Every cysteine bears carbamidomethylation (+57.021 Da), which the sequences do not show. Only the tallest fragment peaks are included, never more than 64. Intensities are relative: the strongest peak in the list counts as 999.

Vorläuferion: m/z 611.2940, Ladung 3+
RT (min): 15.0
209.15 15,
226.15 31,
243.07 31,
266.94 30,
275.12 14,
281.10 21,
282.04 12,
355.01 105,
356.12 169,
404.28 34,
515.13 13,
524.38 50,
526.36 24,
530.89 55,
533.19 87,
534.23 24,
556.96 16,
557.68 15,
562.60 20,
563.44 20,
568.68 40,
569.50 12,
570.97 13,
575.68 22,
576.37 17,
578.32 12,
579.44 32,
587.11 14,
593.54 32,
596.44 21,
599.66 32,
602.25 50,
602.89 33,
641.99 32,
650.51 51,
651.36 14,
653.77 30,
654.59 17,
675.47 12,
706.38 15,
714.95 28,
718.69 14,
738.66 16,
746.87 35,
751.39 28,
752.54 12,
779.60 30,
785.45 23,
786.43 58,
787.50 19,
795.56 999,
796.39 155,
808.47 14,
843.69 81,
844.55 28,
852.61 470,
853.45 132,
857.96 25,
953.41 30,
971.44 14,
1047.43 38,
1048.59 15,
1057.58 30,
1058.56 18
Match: KNPGEVCPAKW[+31.9898]EEGAK [strong, 90%]
Mods: dioxidation on W11; Molecular formula: C78H122N22O27S; Error: +1.7 ppm; Matched intensity: 59%; Species: Staphylococcus aureus; Measured neutral mass: 1830.860 Da; Residues the ladder does not order: G4-E5, V6-C7, P8-A9, E13-K16
Annotation: 404.28 -> y4, 533.19 -> y5 +E, 751.39 -> y6 +W[+31.9898], 1047.43 -> y9 +PAK, 524.38 -> y9++, 653.77 -> y11++ +VC, 746.87 -> y13++ +GE, 795.56 -> y14++ +P, 852.61 -> y15++ +N, 243.07 -> b2 +KN, 526.36 -> b5 +PGE, 785.45 -> b7 +VC, 953.41 -> b9 +PA, 650.51 -> b11++ +KW[+31.9898], 714.95 -> b12++ +E, 226.15 -> b2-NH3, 843.69 -> b15++ or y15-H2O++, 534.23 -> y5 13C, 752.54 -> y6 13C, 1048.59 -> y9 13C

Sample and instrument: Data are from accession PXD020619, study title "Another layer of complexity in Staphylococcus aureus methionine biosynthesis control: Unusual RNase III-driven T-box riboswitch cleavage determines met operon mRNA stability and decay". The specimen is from Staphylococcus aureus subsp. aureus str. Newman. Sample details: strain: Newman; material: cells; medium: chemically defined medium without methionine; treatment: methionine addition after methionine deprivation; dose: 10 mM methionine; time: 60 min after methionine addition; method: Orbitrap Elite, label-free. Peptides were generated by digestion with trypsin. Fragmentation type: CID. Fragments were measured at unit resolution, so match them within 0.5 m/z.